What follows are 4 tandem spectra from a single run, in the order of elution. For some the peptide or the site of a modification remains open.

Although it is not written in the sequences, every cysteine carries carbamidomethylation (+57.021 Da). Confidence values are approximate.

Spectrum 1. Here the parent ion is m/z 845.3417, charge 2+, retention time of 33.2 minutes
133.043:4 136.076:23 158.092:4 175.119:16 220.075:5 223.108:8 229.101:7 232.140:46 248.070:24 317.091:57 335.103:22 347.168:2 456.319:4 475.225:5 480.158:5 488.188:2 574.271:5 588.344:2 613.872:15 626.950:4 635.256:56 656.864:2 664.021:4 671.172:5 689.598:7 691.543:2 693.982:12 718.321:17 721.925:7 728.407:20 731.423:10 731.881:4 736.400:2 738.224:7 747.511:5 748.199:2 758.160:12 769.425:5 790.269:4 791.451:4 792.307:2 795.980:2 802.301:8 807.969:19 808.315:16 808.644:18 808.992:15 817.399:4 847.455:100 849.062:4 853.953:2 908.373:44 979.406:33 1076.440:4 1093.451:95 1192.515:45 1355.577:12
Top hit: not identified

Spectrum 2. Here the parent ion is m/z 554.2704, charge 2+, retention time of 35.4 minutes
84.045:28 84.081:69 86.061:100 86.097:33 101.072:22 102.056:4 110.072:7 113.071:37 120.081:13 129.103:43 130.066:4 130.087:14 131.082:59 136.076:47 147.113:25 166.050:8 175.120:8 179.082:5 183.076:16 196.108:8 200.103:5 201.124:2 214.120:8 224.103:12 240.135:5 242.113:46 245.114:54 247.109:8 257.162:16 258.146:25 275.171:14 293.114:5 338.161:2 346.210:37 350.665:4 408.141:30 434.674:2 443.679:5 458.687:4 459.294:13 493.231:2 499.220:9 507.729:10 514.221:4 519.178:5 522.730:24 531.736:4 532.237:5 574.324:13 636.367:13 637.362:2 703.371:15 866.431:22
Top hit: SMVSEDLAQK
Confidence in the match: good, 95%
Mass error: -1.4 ppm
Peak labels:
- y1+, 147.11
- y2+, 275.17
- y3+, 346.21
- y4+, 459.29
- y5+, 574.32
- y6+, 703.37
- y1-H2O+, 129.10
- y1-NH3+, 130.09
- y2-H2O+, 257.16
- y2-NH3+, 258.15
- E-H2O immonium, 84.05
- K-NH3 immonium, 84.08
- L/I immonium, 86.10
- Q immonium, 101.07
- E immonium, 102.06

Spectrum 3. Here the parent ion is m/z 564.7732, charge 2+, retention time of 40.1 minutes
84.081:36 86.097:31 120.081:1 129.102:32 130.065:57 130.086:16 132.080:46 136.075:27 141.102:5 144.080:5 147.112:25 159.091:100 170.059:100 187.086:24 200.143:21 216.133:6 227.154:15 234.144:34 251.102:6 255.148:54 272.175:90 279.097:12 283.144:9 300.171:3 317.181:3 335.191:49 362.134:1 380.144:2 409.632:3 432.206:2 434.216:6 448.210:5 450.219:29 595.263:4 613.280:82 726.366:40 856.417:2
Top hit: no confident match

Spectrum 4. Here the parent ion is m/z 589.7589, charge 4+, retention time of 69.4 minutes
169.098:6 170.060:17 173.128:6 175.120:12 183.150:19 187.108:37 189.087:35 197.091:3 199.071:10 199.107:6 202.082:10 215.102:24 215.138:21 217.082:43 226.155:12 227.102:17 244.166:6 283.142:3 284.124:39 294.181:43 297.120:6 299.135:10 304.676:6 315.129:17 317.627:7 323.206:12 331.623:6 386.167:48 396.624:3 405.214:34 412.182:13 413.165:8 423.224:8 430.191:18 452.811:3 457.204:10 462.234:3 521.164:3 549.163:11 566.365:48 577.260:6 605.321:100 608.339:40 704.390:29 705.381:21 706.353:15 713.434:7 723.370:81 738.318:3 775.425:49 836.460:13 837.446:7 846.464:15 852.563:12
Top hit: no reliable match

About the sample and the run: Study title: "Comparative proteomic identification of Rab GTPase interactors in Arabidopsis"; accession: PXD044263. The sample analysed here came from Arabidopsis thaliana. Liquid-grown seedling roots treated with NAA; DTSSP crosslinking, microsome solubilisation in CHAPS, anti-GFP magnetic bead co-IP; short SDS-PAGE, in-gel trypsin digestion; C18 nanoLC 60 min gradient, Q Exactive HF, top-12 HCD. The sample: strain: Col-0; material: roots; treatment: naphthyl acetic acid; dose: 5 µM; time: 3 days after treatment (17 days growth); medium: 0.3x Murashige and Skoog, 1% sucrose, liquid; extract: anti-GFP co-immunoprecipitation of crosslinked microsomes. Digested with trypsin.